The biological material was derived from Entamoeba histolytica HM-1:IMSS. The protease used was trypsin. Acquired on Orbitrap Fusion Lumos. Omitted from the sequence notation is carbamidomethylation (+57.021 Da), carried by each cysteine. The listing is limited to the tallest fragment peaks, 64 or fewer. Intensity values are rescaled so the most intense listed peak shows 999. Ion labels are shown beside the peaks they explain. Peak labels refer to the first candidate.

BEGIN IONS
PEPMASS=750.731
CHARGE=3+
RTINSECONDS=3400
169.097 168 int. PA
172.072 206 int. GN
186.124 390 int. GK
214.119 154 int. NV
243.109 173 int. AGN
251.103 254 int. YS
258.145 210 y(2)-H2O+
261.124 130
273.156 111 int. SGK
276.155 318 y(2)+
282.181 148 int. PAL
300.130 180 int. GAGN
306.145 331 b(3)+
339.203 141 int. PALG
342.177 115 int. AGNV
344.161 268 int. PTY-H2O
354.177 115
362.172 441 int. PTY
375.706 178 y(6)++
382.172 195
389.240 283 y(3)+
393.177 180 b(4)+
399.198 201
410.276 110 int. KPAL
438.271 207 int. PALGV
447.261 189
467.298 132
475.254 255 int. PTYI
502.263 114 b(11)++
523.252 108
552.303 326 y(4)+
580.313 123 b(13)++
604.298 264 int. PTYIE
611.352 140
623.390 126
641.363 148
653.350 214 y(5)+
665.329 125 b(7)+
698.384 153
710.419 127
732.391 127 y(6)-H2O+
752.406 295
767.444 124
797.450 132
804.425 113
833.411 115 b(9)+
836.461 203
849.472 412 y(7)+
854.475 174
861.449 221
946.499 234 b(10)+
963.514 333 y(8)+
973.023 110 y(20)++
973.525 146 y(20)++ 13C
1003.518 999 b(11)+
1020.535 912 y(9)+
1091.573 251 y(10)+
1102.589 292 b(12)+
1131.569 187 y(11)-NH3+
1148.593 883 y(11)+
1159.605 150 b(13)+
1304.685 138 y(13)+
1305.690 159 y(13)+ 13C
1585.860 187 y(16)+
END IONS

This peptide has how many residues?
Length: 23 residues.

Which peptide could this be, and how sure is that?
AAYSSGKPALGVGAGNVPTYIEK (99%)

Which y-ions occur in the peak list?
y2, y3, y4, y5, y6, y7, y8, y9, y10, y11, y13, y16 and y20.

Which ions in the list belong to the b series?
b3, b4, b7, b9, b10, b11, b12 and b13.

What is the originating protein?
Aldehyde-alcohol dehydrogenase 2 (ADH2, Q24803), residues 207 to 229; it is shared, with other genes numbering 2.